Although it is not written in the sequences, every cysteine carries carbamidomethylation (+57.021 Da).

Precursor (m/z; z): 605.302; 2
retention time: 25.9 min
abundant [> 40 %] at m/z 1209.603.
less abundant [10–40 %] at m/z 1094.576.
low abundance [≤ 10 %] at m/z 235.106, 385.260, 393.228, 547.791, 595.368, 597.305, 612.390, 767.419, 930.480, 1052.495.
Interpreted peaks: 385.26 = y3, 612.39 = y5, 1094.58 = y9, 547.79 = y9^2, 595.37 = y5-NH3, 767.42 = y7-NH3, 930.48 = y8-NH3, 235.11 = a2, 1209.60 = parent
Suggested sequence: DFYGDARPIR (0.90)
PTMs: none
Calculated mass: 1208.5938 Da
Explained intensity: 97%
Backbone bonds with an ion: 3 of 9
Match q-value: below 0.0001
Protein match: Beta/gamma crystallin family protein (CCNA_01075, A0A0H3C5H4)
Measured neutral mass: 1208.589 Da
Stretches of unproven order: F2-D5, A6-R7, P8-R10

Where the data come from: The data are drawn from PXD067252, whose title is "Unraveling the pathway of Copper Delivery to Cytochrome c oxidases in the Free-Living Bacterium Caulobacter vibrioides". Derived from Caulobacter vibrioides NA1000. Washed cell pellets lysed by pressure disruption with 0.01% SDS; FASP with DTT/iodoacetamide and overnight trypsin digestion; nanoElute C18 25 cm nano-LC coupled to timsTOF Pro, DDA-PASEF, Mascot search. Experimental condition: strain: NA1000; material: whole cells. Cleaved with trypsin. Which instrument? timsTOF Pro.